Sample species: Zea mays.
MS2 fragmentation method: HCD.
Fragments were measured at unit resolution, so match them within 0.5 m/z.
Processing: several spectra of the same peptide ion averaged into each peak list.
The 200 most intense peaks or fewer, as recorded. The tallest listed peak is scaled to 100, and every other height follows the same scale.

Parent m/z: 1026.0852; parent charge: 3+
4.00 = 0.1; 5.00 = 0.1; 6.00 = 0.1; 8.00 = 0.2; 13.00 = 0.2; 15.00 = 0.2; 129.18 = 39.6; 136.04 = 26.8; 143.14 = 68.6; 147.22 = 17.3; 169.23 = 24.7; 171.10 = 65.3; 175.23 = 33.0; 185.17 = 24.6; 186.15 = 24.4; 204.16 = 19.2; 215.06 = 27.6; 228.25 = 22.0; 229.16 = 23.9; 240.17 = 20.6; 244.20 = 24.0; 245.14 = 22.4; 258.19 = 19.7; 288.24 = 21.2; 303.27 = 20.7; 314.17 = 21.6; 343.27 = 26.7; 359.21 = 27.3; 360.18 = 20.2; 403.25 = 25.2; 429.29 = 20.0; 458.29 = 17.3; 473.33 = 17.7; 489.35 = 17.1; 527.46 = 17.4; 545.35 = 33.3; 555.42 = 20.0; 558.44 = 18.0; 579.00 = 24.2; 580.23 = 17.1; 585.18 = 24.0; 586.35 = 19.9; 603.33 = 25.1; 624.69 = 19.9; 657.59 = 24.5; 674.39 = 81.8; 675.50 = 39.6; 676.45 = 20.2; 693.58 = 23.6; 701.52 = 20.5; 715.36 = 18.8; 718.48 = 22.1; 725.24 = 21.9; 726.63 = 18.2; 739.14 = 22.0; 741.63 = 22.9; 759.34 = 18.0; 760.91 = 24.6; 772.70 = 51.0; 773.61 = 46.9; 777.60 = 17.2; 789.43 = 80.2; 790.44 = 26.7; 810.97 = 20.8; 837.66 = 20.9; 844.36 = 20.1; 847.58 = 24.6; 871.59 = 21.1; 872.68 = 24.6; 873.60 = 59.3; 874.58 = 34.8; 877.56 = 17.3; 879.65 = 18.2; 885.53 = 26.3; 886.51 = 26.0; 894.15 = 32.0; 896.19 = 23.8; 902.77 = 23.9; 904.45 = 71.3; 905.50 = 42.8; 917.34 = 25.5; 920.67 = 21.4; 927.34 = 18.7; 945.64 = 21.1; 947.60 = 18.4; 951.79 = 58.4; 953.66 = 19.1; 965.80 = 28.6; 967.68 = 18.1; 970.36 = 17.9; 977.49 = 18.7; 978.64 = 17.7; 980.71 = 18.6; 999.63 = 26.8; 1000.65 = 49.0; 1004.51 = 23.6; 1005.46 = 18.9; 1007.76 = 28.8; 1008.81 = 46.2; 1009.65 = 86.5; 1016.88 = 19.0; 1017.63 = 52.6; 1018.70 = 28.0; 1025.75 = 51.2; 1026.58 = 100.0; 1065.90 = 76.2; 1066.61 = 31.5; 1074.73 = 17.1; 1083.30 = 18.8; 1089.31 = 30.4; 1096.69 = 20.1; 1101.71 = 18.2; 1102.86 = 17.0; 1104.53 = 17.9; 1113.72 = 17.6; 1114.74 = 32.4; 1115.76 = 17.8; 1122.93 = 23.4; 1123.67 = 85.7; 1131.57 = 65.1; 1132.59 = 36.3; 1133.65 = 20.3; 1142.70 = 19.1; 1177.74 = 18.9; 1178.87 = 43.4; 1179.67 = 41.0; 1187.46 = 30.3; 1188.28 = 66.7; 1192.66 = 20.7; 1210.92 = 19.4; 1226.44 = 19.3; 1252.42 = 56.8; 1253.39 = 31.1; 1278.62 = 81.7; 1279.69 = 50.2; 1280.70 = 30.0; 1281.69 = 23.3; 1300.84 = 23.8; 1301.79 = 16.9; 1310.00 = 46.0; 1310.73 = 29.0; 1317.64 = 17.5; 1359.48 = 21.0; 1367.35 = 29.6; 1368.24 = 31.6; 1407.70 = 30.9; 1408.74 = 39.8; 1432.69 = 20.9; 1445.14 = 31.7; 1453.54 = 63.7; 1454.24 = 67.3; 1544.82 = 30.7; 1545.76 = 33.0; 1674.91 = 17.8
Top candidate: VAGDDDEEDIDDLEHEFN(+0.98)IDDENQQR
Assignment confidence: very strong
Formula: C124H182N34O58
Order not shown by the fragments: V1-A2, D12-L13, E16-F17, N23-Q24
Matched peaks: 175.23 y1, 303.27 y2, 545.35 y4, 674.39 y5, 789.43 y6, 904.45 y7, 1017.63 y8, 1132.59 y9, 1408.74 y11, 1545.76 y12, 1674.91 y13, 951.79 y15++, 1009.65 y16++, 1065.90 y17++, 1123.67 y18++, 1188.28 y19++, 1252.42 y20++, 1310.00 y21++, 1453.54 y24++, 171.10 b2, 228.25 b3, 343.27 b4, 458.29 b5, 143.14 a2, 675.50 y5 M+1, 790.44 y6 M+1, 905.50 y7 M+1, 1018.70 y8 M+1, 1133.65 y9 M+1